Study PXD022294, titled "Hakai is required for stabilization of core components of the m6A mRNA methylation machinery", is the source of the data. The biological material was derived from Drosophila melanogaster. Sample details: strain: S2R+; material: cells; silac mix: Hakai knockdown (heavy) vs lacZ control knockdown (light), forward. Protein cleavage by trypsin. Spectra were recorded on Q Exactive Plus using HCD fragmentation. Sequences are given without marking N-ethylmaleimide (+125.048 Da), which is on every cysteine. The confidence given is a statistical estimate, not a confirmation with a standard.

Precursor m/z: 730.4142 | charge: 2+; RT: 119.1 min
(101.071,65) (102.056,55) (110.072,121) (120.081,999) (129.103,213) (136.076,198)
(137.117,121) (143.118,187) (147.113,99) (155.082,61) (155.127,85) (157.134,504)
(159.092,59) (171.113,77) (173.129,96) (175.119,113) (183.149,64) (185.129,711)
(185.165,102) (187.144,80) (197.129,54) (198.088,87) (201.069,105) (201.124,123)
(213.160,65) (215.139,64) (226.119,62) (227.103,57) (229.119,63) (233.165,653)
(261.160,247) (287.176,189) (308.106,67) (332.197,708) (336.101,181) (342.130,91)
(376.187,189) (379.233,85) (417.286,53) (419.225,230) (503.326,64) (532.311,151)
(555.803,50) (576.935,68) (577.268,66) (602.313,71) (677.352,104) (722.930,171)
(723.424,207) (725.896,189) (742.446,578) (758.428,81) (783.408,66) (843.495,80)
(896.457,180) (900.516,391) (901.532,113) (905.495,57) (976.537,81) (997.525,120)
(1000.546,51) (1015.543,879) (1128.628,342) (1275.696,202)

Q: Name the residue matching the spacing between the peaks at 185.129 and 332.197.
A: The interval measures 147.068 and matches phenylalanine (F), residue mass 147.068.

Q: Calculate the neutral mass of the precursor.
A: Result 1458.814 Da; calc: (m/z − 1.00728) × 2.

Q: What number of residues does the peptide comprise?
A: It contains 14 residues.

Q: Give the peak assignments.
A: 120.08 (immonium F); 129.10 (y1-H2O); 147.11 (y1); 157.13 (a2); 173.13 (int(LS-CO)); 185.13 (b2); 201.12 (int(LS)); 229.12 (int(ID)); 233.17 (int(IF-CO)); 261.16 (int(IF)); 332.20 (b3); 376.19 (int(FID)); 419.23 (y4); 532.31 (y5); 742.45 (y7); 843.50 (y8); 900.52 (y9); 997.53 (y10-H2O); 1015.54 (y10); 1128.63 (b11); 1275.70 (y12)

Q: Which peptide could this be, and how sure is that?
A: AIFIDGTPLLSANK
Conf.: almost certain

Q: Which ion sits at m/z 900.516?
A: m/z 900.516: y9, the last 9 residues (GTPLLSANK), charge 1+.

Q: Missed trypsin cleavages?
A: Zero.

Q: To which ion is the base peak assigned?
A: The m/z 120.081 peak is immonium F, meaning the immonium ion of phenylalanine.